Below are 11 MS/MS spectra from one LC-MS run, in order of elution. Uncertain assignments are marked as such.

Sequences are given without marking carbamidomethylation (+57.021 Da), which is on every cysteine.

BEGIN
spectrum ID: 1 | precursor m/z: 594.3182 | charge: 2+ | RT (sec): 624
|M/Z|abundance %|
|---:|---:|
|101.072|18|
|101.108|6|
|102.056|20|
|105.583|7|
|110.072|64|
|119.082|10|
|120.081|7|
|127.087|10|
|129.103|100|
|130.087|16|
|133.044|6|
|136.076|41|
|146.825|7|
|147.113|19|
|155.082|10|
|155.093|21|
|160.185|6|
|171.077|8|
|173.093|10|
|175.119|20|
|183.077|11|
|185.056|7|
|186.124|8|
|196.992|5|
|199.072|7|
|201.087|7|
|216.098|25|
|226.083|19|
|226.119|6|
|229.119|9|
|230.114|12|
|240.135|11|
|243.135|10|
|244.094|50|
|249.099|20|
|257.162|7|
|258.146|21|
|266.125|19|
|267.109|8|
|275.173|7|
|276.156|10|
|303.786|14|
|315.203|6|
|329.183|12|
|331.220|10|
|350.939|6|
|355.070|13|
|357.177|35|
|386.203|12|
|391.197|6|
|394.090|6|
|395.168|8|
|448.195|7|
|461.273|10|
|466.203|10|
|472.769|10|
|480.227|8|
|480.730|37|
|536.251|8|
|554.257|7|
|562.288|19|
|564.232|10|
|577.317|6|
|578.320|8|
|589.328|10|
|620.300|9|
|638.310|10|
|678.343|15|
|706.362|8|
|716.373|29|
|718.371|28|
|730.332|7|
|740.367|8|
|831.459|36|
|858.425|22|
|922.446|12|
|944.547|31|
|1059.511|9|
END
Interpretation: NELIEQGKEK
Estimated confidence: 99%
Ions assigned:
101.072,Imm-Q
101.108,Imm-K
102.056,Imm-E
129.103,y1-H2O
130.087,y1-NH3
147.113,y1
216.098,a2
226.083,b2-H2O
244.094,b2
258.146,y2-H2O
276.156,y2
329.183,a3
357.177,b3
461.273,y4
472.769,y8++
589.328,y5
718.371,y6
831.459,y7
944.547,y8

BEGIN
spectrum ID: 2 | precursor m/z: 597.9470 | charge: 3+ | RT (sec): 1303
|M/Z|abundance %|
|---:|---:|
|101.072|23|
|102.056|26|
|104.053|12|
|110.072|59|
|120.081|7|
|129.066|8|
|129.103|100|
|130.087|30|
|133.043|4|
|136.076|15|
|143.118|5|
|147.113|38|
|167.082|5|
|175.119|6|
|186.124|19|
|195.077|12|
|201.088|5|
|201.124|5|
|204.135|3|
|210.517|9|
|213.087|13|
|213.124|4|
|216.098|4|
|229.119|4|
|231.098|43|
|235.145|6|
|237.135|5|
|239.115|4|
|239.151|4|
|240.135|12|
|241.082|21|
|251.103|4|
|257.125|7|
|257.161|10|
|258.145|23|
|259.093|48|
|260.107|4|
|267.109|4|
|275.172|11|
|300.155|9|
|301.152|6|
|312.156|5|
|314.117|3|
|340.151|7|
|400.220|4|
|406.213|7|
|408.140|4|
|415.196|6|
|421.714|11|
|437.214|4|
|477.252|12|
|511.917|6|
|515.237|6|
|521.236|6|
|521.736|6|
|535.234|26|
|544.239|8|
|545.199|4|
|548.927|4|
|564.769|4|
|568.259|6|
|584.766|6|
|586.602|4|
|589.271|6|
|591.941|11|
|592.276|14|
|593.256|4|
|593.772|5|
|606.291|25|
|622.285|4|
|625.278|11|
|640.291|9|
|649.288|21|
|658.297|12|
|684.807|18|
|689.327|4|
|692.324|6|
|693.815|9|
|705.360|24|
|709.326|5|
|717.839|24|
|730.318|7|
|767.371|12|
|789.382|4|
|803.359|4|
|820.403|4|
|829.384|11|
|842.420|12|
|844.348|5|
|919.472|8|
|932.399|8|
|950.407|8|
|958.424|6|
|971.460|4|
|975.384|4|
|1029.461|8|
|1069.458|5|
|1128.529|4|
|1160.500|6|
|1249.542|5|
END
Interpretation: EEVGKDYEHVEAMQK
Estimated confidence: 99%
Ions assigned:
101.072,Imm-Q
102.056,a1
104.053,Imm-M
110.072,Imm-H
129.103,y1-H2O
130.087,y1-NH3
136.076,Imm-Y
147.113,y1
186.124,internal-GK
201.088,internal-EA
201.124,internal-EV-CO
229.119,internal-EV
231.098,a2
237.135,internal-HV
239.115,internal-EH-CO
241.082,b2-H2O
257.161,y2-H2O
258.145,y2-NH3
259.093,b2
260.107,internal-MQ
267.109,internal-EH
275.172,y2
300.155,internal-VEA
301.152,internal-GKD
340.151,b3-H2O
400.220,internal-VGKD
406.213,y3
408.140,internal-DYE
421.714,y7++
437.214,internal-HVEA
477.252,y4
511.917,y13+++
535.234,b9-H2O++
544.239,b9++
545.199,internal-DYEH
584.766,b10-H2O++
589.271,y5-NH3
591.941,precursor-H2O+++
592.276,precursor-NH3+++
593.772,b10++
606.291,y5
625.278,y10++
640.291,b6-H2O
649.288,b11-H2O++
658.297,b6
684.807,b12-H2O++
689.327,y11++
693.815,b12++
705.360,y6
709.326,y12-NH3++
717.839,y12++
767.371,y13++
803.359,b7-H2O
842.420,y7
932.399,b8-H2O
950.407,b8
971.460,y8
1069.458,b9-H2O
1249.542,y10

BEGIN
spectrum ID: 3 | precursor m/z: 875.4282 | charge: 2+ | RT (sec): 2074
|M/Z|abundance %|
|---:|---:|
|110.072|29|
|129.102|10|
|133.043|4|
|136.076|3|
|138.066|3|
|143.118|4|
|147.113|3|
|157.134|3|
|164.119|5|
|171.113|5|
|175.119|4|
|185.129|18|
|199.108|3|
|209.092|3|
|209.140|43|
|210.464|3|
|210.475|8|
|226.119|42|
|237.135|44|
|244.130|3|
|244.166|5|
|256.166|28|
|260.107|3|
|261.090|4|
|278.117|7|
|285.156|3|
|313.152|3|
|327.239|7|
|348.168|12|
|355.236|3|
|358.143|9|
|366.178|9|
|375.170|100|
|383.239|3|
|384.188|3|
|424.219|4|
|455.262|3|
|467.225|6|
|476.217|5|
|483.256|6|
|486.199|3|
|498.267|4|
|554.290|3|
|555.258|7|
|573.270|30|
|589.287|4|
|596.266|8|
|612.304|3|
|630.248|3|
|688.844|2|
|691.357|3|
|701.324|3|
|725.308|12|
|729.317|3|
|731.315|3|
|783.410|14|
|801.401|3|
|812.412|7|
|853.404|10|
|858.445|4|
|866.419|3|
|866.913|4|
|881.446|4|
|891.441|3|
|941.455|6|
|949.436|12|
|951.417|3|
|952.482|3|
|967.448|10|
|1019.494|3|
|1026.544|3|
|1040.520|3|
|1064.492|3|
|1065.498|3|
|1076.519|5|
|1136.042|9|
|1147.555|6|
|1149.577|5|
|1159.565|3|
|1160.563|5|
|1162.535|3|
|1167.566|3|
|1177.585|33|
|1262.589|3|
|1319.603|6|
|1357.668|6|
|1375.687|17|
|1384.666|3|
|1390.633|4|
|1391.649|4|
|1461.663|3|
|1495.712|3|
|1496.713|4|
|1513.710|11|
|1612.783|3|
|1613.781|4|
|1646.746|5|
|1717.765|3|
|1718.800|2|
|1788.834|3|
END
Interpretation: HVETEEKNPLPTPQM
Estimated confidence: 99%
Ions assigned:
110.072,Imm-H
171.113,internal-PT-CO
199.108,internal-PT
209.140,a2
226.119,internal-PQ
237.135,b2
260.107,y2-H2O
261.090,y2-NH3
278.117,y2
348.168,b3-H2O
358.143,y3-NH3
366.178,b3
375.170,y3
424.219,internal-PTPQ
467.225,b4
476.217,y4
555.258,y5-H2O
573.270,y5
596.266,b5
725.308,b6
783.410,y7
853.404,b7
866.419,precursor-H2O++
866.913,precursor-NH3++
949.436,b8-H2O
967.448,b8
1064.492,b9
1065.498,b9 13C
1159.565,b10-H2O
1160.563,b10-NH3
1177.585,b10
1357.668,b12-H2O
1375.687,b12
1384.666,y12
1495.712,y13-H2O
1496.713,y13-H2O 13C
1513.710,y13
1612.783,y14
1613.781,y14 13C

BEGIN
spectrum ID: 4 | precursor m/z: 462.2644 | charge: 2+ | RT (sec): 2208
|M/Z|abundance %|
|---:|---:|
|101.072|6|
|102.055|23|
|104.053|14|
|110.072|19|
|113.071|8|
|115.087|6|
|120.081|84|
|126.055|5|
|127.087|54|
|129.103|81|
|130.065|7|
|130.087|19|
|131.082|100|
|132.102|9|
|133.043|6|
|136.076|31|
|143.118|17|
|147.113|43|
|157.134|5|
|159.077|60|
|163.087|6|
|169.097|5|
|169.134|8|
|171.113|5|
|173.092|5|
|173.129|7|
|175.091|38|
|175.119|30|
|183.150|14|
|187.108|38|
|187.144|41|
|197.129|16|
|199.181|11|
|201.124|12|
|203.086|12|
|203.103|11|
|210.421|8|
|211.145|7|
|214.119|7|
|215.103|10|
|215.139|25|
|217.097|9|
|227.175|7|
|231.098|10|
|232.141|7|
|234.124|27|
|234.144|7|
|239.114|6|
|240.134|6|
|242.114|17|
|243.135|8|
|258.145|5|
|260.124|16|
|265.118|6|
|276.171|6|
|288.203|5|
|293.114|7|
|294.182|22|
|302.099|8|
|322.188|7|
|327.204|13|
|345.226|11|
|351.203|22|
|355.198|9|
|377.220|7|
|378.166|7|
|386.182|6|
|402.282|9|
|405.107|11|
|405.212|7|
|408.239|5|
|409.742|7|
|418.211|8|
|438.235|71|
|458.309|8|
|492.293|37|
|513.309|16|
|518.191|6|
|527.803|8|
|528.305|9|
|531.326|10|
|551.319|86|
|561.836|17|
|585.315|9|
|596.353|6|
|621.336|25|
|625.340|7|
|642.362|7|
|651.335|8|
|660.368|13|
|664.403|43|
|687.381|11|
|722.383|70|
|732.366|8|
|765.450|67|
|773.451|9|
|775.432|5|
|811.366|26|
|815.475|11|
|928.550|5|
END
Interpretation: SATLLSGFK
Estimated confidence: 99%
Ions assigned:
120.081,Imm-F
129.103,y1-H2O
130.087,y1-NH3
131.082,a2
147.113,y1
159.077,b2
240.134,internal-LSG-H2O
242.114,b3-H2O
258.145,internal-LSG
260.124,b3
276.171,y2-H2O
294.182,y2
351.203,y3
355.198,b4-H2O
405.212,internal-LSGF
409.742,y8-H2O++
438.235,y4
551.319,y5
664.403,y6
765.450,y7

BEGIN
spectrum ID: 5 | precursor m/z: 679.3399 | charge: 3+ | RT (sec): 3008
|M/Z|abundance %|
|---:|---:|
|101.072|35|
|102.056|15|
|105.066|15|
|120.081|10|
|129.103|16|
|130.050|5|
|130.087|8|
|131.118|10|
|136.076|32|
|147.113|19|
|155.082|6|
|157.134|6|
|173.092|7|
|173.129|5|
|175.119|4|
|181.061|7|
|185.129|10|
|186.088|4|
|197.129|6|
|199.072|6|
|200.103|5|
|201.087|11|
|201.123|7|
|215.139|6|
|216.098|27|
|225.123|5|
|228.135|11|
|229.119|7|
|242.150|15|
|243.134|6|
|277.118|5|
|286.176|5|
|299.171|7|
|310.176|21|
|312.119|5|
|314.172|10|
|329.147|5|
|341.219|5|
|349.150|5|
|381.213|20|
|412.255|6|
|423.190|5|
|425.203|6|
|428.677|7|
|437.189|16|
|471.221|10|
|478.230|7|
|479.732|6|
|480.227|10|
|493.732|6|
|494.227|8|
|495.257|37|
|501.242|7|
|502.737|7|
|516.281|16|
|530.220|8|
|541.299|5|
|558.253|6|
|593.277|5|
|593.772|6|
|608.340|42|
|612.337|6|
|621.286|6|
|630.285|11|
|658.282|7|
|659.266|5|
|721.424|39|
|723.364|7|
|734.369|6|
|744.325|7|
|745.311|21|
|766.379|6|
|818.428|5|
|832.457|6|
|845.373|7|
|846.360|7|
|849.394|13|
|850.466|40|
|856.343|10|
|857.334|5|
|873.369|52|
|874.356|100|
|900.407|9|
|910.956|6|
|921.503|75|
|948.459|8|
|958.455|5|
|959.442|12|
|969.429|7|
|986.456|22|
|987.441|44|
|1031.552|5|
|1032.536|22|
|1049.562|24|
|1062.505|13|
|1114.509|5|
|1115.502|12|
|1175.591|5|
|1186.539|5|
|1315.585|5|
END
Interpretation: SQEREN(deam)ELQAELLNAYK
Estimated confidence: 95%
Ions assigned:
101.072,Imm-Q
102.056,Imm-E
129.103,y1-H2O
130.087,y1-NH3
136.076,Imm-Y
147.113,y1
173.092,internal-AE-CO
186.088,internal-NA
199.072,b2-NH3
200.103,internal-QA
201.087,internal-AE
215.139,internal-EL-CO
216.098,b2
225.123,internal-EL-H2O
228.135,internal-LN
242.150,internal-LQ
243.134,internal-EL
299.171,internal-LNA
310.176,y2
314.172,internal-AEL
329.147,internal-QAE
341.219,internal-LLN
349.150,internal-NAY
381.213,y3
412.255,internal-LLNA
428.677,b7-H2O++
478.230,y4-NH3
494.227,b8++
495.257,y4
501.242,b4
516.281,y9-H2O++
530.220,internal-EREN(deam)
558.253,b9++
593.772,b10++
608.340,y5
630.285,b5
721.424,y6
745.311,b6
832.457,y7-H2O
846.360,a7
850.466,y7
856.343,b7-H2O
857.334,b7-NH3
874.356,b7
910.956,y15++
921.503,y8
959.442,a8
969.429,b8-H2O
987.441,b8
1031.552,y9-H2O
1032.536,y9-NH3
1049.562,y9
1115.502,b9
1186.539,b10
1315.585,b11

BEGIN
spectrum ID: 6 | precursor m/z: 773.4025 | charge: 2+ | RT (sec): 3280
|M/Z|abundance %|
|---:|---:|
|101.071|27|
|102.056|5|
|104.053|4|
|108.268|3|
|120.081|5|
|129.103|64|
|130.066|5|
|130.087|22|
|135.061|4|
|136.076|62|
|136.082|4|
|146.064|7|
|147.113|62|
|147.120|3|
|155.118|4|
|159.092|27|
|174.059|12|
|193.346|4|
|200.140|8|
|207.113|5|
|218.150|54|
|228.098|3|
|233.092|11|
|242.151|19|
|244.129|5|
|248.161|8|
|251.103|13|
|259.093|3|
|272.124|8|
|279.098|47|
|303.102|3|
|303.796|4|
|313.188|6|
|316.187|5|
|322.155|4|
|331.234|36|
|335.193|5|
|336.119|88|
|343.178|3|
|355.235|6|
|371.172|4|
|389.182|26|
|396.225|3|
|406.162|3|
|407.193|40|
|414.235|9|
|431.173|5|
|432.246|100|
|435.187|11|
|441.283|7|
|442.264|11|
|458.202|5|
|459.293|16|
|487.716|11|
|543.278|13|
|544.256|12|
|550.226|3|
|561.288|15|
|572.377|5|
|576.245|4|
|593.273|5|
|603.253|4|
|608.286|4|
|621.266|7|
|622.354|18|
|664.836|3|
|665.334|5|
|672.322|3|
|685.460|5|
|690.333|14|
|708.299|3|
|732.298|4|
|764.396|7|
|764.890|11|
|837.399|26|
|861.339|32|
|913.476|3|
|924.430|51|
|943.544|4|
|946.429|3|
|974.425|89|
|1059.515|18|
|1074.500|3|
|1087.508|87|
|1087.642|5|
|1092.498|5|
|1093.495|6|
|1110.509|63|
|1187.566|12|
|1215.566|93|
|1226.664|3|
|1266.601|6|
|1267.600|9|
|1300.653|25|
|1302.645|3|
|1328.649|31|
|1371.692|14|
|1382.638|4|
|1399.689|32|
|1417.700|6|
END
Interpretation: not identified

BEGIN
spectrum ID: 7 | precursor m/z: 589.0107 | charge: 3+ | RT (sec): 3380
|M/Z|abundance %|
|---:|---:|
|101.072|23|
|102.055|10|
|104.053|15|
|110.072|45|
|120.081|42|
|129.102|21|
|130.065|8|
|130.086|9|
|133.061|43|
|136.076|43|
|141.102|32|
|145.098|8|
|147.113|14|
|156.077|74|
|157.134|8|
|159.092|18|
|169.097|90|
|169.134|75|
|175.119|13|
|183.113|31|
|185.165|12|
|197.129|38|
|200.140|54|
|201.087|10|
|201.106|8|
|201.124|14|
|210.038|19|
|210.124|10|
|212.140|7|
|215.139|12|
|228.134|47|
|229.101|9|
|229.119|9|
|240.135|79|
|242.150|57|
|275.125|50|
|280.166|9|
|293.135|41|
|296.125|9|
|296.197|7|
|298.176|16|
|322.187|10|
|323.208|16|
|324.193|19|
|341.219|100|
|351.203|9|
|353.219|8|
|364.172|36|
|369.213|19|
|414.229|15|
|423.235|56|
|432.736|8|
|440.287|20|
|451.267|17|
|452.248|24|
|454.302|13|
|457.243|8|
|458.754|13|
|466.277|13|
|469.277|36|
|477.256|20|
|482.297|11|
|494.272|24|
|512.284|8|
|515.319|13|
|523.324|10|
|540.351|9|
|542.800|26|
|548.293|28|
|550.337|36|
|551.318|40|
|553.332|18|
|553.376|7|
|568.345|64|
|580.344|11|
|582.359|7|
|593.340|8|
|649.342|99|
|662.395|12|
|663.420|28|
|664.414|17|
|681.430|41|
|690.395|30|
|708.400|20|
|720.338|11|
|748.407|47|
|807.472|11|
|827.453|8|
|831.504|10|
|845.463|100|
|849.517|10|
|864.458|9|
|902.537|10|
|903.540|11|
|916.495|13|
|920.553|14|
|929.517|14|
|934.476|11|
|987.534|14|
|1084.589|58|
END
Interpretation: QVLQVIPAAPVTALAHH
Estimated confidence: 99%
Ions assigned:
101.072,a1
110.072,Imm-H
141.102,internal-PA-CO
156.077,y1
169.097,internal-PA
169.134,internal-PV-CO
183.113,internal-VT-H2O
197.129,internal-PV
200.140,a2
201.124,internal-VT
210.124,b2-H2O
228.134,b2
240.135,internal-PAA
242.150,internal-LQ
275.125,y2-H2O
280.166,internal-PVT-H2O
293.135,y2
298.176,internal-PVT
322.187,internal-LAH
323.208,b3-H2O
324.193,b3-NH3
341.219,b3
353.219,internal-IPAA
364.172,y3
369.213,internal-APVT
414.229,y8-H2O++
423.235,y8++
440.287,internal-VLQV
451.267,b4-H2O
452.248,b4-NH3
454.302,internal-LQVI
458.754,y9++
469.277,b4
477.256,y4
482.297,internal-PVTAL
494.272,y10++
540.351,a5
542.800,y11++
548.293,y5
550.337,b5-H2O
551.318,b5-NH3
553.332,internal-PVTALA
568.345,b5
649.342,y6
663.420,b6-H2O
681.430,b6
748.407,y7
827.453,y8-H2O
831.504,b8-H2O
845.463,y8
849.517,b8
902.537,b9-H2O
903.540,b9-H2O 13C
916.495,y9
920.553,b9
987.534,y10
1084.589,y11

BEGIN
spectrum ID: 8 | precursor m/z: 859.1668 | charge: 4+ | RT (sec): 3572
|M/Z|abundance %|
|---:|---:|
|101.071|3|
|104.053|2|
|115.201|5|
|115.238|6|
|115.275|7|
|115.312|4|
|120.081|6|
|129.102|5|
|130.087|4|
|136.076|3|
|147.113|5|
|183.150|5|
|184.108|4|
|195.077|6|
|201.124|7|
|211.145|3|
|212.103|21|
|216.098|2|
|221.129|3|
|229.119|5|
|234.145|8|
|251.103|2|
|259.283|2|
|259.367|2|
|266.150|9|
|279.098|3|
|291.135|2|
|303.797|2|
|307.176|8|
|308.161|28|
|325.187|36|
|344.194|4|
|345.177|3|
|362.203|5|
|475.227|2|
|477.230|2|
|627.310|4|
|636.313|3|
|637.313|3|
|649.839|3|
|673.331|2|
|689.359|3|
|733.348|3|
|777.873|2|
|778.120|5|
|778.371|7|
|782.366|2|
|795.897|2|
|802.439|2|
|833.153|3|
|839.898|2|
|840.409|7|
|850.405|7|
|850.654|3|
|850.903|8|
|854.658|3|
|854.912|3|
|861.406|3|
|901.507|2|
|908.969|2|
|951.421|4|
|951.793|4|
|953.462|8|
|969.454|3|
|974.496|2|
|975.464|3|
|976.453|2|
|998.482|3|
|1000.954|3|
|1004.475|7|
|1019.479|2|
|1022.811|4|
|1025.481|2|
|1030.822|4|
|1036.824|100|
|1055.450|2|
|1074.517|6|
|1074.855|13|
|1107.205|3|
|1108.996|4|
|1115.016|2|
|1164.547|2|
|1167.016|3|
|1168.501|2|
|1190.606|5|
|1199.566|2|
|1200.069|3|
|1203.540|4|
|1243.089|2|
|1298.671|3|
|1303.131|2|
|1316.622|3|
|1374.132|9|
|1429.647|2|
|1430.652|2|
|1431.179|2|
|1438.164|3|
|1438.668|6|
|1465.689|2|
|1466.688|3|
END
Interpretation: NPLPSAGTLRQ(deam)EMMPETLPDRSEVASFDQSK isolated at M+1
Estimated confidence: 70%
Other candidates: NPLPSAGTLRQEMMPETLPDRSEVASFDQSK isolated at M+2, probability 20%
Ions assigned, assuming the first:
101.071,Imm-Q
104.053,Imm-M
120.081,Imm-F
129.102,y1-H2O
130.087,y1-NH3
147.113,y1
183.150,internal-PL-CO
184.108,a2
195.077,b2-NH3
201.124,internal-EV-CO
211.145,internal-PL
212.103,b2
216.098,internal-QS
229.119,internal-EV
234.145,y2
307.176,b3-H2O
308.161,b3-NH3
325.187,b3
344.194,y3-H2O
345.177,y3-NH3
362.203,y3
477.230,y4
627.310,y11++
733.348,y13++
777.873,y28++++
778.120,y28++++ 13C
778.371,y28++++ 13C2
782.366,y7
840.409,y15++
854.658,precursor-NH3++++
854.912,precursor-NH3++++ 13C
861.406,y22+++
951.793,y25+++
953.462,y17++
975.464,y26+++
1004.475,y27+++
1036.824,y28+++
1074.517,y29+++
1074.855,y29+++ 13C
1465.689,y13
1466.688,y13 13C

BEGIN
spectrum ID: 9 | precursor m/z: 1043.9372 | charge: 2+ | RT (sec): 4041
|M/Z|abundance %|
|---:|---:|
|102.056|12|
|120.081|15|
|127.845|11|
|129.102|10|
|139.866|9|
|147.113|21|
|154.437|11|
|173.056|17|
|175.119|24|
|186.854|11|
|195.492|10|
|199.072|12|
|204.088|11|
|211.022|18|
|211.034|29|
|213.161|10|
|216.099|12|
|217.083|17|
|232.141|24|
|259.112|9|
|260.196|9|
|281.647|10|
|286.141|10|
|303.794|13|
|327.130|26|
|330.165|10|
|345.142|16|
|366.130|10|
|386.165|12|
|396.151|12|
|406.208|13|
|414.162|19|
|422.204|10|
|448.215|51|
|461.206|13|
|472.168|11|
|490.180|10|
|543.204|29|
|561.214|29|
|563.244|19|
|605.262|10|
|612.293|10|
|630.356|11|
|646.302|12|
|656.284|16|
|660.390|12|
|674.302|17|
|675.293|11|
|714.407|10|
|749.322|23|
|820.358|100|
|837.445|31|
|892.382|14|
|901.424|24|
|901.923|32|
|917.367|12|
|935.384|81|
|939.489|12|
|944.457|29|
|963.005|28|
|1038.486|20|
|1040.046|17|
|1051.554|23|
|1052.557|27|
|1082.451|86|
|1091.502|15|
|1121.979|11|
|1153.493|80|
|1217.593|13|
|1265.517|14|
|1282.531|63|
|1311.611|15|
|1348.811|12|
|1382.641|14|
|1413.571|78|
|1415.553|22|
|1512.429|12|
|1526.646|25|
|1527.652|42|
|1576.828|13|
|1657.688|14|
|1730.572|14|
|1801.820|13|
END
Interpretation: AGSESEIMEAFN(deam)AWDSEGR
Estimated confidence: 99%
Ions assigned:
102.056,Imm-E
120.081,Imm-F
175.119,y1
199.072,internal-SE-H2O
216.099,b3
217.083,internal-SE
232.141,y2
327.130,b4-H2O
330.165,internal-SEI
345.142,b4
414.162,b5-H2O
448.215,y4
461.206,internal-SEIM
543.204,b6-H2O
561.214,b6
563.244,y5
646.302,a7
656.284,b7-H2O
674.302,b7
749.322,y6
820.358,y7
917.367,y8-H2O
935.384,y8
1082.451,y9
1153.493,y10
1265.517,y11-NH3
1282.531,y11
1413.571,y12
1526.646,y13
1527.652,y13 13C

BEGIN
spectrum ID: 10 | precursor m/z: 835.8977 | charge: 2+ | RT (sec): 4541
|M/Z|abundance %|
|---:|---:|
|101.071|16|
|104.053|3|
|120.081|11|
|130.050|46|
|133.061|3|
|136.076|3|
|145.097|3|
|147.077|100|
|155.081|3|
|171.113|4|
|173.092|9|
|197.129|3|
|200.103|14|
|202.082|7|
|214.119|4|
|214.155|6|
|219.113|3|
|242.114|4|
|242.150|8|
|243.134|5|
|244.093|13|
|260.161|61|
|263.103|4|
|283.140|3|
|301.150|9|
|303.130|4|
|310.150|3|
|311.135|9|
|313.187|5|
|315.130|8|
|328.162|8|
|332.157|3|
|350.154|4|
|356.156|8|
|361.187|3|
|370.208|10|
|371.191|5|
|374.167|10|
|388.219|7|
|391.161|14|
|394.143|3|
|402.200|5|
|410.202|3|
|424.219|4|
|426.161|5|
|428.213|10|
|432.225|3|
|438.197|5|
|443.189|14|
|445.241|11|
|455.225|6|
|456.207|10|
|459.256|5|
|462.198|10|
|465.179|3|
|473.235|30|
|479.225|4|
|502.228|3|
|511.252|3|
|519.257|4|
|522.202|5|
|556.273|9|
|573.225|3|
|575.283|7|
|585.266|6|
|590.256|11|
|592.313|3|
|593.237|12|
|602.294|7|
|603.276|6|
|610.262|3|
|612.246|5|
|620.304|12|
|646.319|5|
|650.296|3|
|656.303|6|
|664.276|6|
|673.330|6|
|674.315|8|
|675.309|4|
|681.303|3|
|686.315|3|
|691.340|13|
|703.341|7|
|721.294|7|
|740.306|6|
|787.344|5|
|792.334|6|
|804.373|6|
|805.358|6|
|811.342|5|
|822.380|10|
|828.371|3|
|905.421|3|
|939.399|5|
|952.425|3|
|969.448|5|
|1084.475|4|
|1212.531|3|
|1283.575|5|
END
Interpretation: ATSNVFAMFDQAQIQ
Estimated confidence: 99%
Ions assigned:
101.071,Imm-Q
104.053,Imm-M
120.081,Imm-F
130.050,y1-NH3
145.097,a2
147.077,y1
155.081,b2-H2O
173.092,b2
200.103,internal-QA
202.082,internal-SN
214.119,internal-NV
219.113,internal-FA
242.114,b3-H2O
242.150,y2-H2O
243.134,y2-NH3
244.093,internal-DQ
260.161,y2
263.103,internal-FD
283.140,internal-SNV-H2O
301.150,internal-SNV
303.130,internal-TSN
313.187,internal-AQI
315.130,internal-DQA
328.162,internal-QAQ
350.154,internal-FAM
356.156,b4-H2O
361.187,internal-NVF
370.208,y3-H2O
371.191,y3-NH3
374.167,b4
388.219,y3
391.161,internal-FDQ
394.143,internal-MFD
402.200,internal-TSNV
432.225,internal-NVFA
443.189,internal-DQAQ
445.241,a5
455.225,b5-H2O
456.207,b5-NH3
459.256,y4
462.198,internal-FDQA
465.179,internal-AMFD
473.235,b5
522.202,internal-MFDQ
602.294,b6-H2O
603.276,b6-NH3
620.304,b6
673.330,b7-H2O
674.315,b7-NH3
691.340,b7
804.373,b8-H2O
805.358,b8-NH3
822.380,b8
952.425,b9-NH3
969.448,b9
1084.475,b10
1212.531,b11
1283.575,b12

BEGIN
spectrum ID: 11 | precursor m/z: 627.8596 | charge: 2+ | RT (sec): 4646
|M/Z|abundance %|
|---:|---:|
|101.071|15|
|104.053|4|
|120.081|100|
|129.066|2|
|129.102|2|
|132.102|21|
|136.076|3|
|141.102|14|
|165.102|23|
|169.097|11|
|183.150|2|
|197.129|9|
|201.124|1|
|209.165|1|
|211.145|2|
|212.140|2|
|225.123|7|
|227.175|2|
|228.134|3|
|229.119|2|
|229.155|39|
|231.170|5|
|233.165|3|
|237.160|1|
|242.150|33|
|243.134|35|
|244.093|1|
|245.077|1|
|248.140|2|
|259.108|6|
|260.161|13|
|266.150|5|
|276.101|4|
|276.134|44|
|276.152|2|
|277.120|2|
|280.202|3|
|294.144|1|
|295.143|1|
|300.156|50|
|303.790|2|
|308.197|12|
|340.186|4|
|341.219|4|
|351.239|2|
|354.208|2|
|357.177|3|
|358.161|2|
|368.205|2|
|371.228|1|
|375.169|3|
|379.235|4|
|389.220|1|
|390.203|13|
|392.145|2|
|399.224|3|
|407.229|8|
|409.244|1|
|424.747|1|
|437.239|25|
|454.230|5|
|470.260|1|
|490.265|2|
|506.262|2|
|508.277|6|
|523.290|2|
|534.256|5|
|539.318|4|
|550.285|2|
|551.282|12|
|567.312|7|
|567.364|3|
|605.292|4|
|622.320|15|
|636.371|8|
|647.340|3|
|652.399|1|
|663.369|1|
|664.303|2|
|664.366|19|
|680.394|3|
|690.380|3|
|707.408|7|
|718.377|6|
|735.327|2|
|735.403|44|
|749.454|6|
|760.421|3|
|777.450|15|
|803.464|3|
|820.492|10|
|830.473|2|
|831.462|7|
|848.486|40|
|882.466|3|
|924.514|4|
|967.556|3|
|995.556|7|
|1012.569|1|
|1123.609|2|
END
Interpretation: APPLENLIFQI
Estimated confidence: 99%
Ions assigned:
101.071,Imm-Q
120.081,Imm-F
132.102,y1
141.102,a2
169.097,b2
183.150,internal-PL-CO
211.145,internal-PL
227.175,internal-LI
228.134,internal-NL
242.150,y2-H2O
243.134,y2-NH3
244.093,internal-EN
248.140,b3-H2O
260.161,y2
266.150,b3
276.134,internal-FQ
308.197,internal-PPL
340.186,internal-PLE
341.219,internal-NLI
351.239,a4
357.177,internal-LEN
379.235,b4
389.220,y3-H2O
390.203,y3-NH3
407.229,y3
437.239,internal-PPLE
454.230,internal-PLEN
470.260,internal-LENL
490.265,b5-H2O
508.277,b5
551.282,internal-PPLEN
567.312,internal-PLENL
605.292,b6-NH3
622.320,b6
664.366,internal-PPLENL
680.394,internal-PLENLI
707.408,a7
718.377,b7-NH3
735.403,b7
820.492,a8
830.473,b8-H2O
831.462,b8-NH3
848.486,b8
967.556,a9
995.556,b9
1123.609,b10

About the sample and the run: The specimen is from Actinia fragacea. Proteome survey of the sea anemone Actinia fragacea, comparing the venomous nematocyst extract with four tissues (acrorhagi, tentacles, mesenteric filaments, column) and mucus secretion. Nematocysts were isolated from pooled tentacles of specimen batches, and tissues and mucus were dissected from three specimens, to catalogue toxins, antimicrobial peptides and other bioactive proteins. Experimental condition: extract: SDT buffer protein extract, trypsin digest. Protein digestion was performed with trypsin. Acquisition details: instrument Q Exactive HF, fragmentation HCD.